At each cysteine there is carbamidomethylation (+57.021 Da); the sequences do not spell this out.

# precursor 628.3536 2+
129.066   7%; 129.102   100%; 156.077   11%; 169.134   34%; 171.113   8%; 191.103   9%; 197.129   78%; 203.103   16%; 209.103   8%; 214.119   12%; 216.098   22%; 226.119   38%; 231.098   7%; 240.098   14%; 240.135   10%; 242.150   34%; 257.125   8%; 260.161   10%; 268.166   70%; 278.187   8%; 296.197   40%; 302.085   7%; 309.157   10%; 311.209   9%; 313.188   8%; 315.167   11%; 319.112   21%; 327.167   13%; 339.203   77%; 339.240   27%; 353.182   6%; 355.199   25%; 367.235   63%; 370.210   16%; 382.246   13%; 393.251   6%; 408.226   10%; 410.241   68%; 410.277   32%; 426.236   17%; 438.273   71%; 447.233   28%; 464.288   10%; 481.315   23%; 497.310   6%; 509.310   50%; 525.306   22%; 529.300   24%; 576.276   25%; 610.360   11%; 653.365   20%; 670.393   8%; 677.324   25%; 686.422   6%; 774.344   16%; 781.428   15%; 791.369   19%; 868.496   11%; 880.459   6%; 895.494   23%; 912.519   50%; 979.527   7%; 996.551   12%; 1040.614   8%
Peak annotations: 260.16 y2 +QL, 686.42 y6, 912.52 y8 +PE, 1040.61 y9 +K, 216.10 b2 +TN, 868.50 b8, 996.55 b9 +Q, 242.15 y2-H2O, 370.21 y3-H2O, 895.49 y8-NH3, 327.17 b3-NH3, 426.24 b8-NH3++, 979.53 b9-NH3
What it could be:
* TNKPEKAVQQL - high, 90%
Mods: none
Elemental formula: C54H94N16O18
Precursor error: -0.4 ppm
Share of listed intensity explained: 15%
Bond coverage: 5 of 10
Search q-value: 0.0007
Source protein: Synaptonemal complex protein 4 (syp-4, Q9N5K3)
Location: 278-288
Taxon: Caenorhabditis elegans
Measured neutral mass: 1254.693 Da
Order not fixed by the main ion series: T1-N2, P4-E5, K6-V8, Q10-L11

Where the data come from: Species sampled: Caenorhabditis elegans. Experimental condition: strain: syp-4::ha(ie29); gfp::cosa-1(meIs8); genotype: HA-tagged SYP-4, GFP-tagged COSA-1; material: meiotic nuclei from germline; time: young adult (48 hours after L1); medium: peptone-enriched nematode growth medium with E. coli OP50; treatment: bait: anti-HA antibody (SYP-4::HA); extract: anti-HA immunoprecipitation, in-gel digestion. Digestion protease: chymotrypsin.